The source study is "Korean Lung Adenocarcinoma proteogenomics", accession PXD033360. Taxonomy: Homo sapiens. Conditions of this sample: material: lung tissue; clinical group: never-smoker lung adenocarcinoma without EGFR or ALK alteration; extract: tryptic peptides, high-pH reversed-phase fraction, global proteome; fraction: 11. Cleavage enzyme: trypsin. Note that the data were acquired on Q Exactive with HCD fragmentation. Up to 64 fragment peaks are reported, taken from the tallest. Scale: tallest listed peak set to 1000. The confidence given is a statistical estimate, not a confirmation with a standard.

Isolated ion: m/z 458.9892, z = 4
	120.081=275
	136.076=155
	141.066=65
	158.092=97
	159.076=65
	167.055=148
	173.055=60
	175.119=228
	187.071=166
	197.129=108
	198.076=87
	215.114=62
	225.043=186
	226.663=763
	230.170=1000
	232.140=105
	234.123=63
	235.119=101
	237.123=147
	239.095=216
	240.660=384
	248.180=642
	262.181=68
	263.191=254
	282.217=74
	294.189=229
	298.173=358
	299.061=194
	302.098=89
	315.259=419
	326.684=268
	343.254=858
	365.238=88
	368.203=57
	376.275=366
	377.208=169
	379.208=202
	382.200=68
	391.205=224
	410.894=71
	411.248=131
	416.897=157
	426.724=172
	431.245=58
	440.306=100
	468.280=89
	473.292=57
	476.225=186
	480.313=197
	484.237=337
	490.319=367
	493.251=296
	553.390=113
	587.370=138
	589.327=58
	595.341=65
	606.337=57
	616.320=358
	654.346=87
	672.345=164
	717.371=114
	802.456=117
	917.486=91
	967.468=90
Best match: (+229.16)-IHDGEADIM(+15.99)INFGR
Chance of being right: 90%
Runners-up: none close
Modified residues: a TMT 6/10/11-plex tag on the N-terminus and oxidation on M9
Formula: C76[13C]4H126N21[15N]O25S
Theoretical neutral mass: 1831.9090 Da
Error: +10.2 ppm
Intensity explained: 49%
Bond coverage: 12 of 13
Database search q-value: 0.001
Species: Homo sapiens
Observed mass: 1831.928 Da
Residues the ladder does not order: I8-M9
Identified fragments: 120.08 (Imm-F) | 158.09 (y1-NH3) | 175.12 (y1) | 215.11 (y2-NH3) | 230.17 (intact tag) | 232.14 (y2) | 240.66 (b2^2+) | 298.17 (b3^2+) | 302.10 (internal DGE) | 315.26 (a1) | 326.68 (b4^2+) | 343.25 (b1) | 379.21 (y3) | 382.20 (b5-H2O^2+) | 391.21 (b5^2+) | 426.72 (b6^2+) | 476.23 (y4-NH3) | 480.31 (b2) | 484.24 (b7^2+) | 493.25 (y4) | 595.34 (b3) | 606.34 (y5) | 802.46 (y7-CH4SO) | 917.49 (y8-CH4SO) | 967.47 (b7)